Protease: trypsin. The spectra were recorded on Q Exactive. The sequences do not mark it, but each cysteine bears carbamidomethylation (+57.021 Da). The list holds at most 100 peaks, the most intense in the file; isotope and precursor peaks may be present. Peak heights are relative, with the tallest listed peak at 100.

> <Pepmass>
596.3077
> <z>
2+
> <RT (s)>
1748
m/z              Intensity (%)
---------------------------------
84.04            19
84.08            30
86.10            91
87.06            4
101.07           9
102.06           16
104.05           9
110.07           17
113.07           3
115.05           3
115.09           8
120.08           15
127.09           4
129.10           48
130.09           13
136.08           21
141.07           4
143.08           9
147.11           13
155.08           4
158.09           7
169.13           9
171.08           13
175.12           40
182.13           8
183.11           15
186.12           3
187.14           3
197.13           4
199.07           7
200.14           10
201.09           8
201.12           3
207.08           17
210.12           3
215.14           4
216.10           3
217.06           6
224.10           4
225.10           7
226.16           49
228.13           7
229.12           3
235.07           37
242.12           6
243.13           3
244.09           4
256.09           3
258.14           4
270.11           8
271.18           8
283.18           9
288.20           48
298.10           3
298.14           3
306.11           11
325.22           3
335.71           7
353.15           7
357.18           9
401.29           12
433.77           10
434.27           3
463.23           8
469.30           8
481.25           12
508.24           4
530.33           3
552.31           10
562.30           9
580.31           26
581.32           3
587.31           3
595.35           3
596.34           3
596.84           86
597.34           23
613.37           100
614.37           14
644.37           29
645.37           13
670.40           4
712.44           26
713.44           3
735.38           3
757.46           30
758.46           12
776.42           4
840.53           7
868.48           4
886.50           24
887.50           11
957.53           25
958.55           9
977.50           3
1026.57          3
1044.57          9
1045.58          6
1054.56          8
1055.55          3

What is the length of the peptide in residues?
Number of residues: 10.

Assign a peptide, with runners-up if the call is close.
M[+15.9949]SAEINEIIR [very strong]

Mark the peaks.
175.12 y1, 288.20 y2, 401.29 y3, 530.33 y4, 644.37 y5, 757.46 y6, 886.50 y7, 957.53 y8, 1044.57 y9, 235.07 b2, 306.11 b3, 158.09 y1-NH3, 271.18 y2-NH3, 868.48 y7-H2O, 171.08 b2-CH4SO, 217.06 b2-H2O, 242.12 b3-CH4SO, 207.08 a2, 587.31 precursor-H2O^2, 357.18 int. EIN, 84.04 E-H2O immonium, 86.10 L/I immonium, 87.06 N immonium, 102.06 E immonium, 104.05 M immonium, 645.37 y5 13C, 887.50 y7 13C, 1045.58 y9 13C